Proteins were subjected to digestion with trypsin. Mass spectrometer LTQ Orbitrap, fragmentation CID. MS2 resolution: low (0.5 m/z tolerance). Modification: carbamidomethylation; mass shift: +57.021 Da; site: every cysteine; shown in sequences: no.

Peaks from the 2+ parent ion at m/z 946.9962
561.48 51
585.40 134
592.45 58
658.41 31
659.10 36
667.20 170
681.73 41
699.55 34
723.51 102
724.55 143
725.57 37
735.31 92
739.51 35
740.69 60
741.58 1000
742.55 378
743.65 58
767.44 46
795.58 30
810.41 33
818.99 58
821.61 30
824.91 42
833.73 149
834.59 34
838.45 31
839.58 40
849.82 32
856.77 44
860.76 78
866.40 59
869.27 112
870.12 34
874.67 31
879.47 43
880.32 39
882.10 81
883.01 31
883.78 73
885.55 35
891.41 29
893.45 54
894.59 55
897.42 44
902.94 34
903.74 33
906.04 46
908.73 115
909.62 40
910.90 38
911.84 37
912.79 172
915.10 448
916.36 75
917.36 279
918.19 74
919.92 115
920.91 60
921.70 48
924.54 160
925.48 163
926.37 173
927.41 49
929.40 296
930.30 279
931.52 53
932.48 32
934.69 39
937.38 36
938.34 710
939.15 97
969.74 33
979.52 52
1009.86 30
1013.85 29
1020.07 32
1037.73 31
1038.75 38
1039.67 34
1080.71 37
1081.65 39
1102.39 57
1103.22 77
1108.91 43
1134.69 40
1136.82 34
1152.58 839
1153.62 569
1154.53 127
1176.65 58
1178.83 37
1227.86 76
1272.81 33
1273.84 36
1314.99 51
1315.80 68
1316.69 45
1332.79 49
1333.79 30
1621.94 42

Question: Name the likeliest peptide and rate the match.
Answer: {"KVWFPHELDGQGARPR": "very high"}

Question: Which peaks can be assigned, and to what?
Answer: 561.48 -> b4; 658.41 -> b5; 667.20 -> y12^2; 723.51 -> y7-H2O; 724.55 -> y7-NH3 or b13-H2O^2; 741.58 -> y7; 742.55 -> y7 M+1; 767.44 -> a6; 795.58 -> b6; 833.73 -> y14^2; 838.45 -> y8-H2O; 924.54 -> b7; 938.34 -> p-H2O^2; 1037.73 -> b8; 1080.71 -> y10-H2O; 1081.65 -> y10-NH3; 1134.69 -> b9-H2O; 1152.58 -> b9; 1153.62 -> b9 M+1; 1315.80 -> y12-NH3; 1316.69 -> y12-NH3 M+1; 1332.79 -> y12; 1333.79 -> y12 M+1; 1621.94 -> b14

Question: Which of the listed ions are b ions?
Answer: b4, b5, b6, b7, b8, b9 and b14.

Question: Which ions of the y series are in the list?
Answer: y7, y12 and y14.

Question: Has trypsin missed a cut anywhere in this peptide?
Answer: It contains 1, located after K1.

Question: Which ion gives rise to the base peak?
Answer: m/z 741.58 represents y7, namely the last 7 residues (GQGARPR), charge 1+.